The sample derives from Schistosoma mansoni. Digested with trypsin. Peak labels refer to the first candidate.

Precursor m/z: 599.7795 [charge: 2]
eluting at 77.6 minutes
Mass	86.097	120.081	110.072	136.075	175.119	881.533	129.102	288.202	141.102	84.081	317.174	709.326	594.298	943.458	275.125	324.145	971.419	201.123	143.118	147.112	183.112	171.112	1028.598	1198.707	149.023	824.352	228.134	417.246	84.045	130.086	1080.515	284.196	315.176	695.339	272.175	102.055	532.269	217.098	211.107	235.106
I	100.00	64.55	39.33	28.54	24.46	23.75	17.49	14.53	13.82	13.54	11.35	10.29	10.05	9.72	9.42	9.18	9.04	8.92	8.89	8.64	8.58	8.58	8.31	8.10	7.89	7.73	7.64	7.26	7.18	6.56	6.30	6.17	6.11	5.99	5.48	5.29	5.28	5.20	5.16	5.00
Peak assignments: 86.097 immonium L/I; 120.081 immonium F; 175.119 y(1)+; 211.107 b(2)-NH3+; 217.098 internal SF-H2O; 228.134 b(2)+; 235.106 internal SF; 594.298 y(5)+; 709.326 y(6)+; 824.352 y(7)+; 971.419 y(8)+
Best match: LNFDDNASFR (prob. 99%)
Precursor mass error: +2.5 ppm; Backbone bonds with an ion: 5 of 9; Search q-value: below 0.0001; From protein: Succinate--CoA ligase [ADP-forming] subunit beta, mitochondrial (A0A3Q0KS94); Location: 257-266; Species: Schistosoma mansoni; Order not shown by the fragments: L1-N2, N6-F9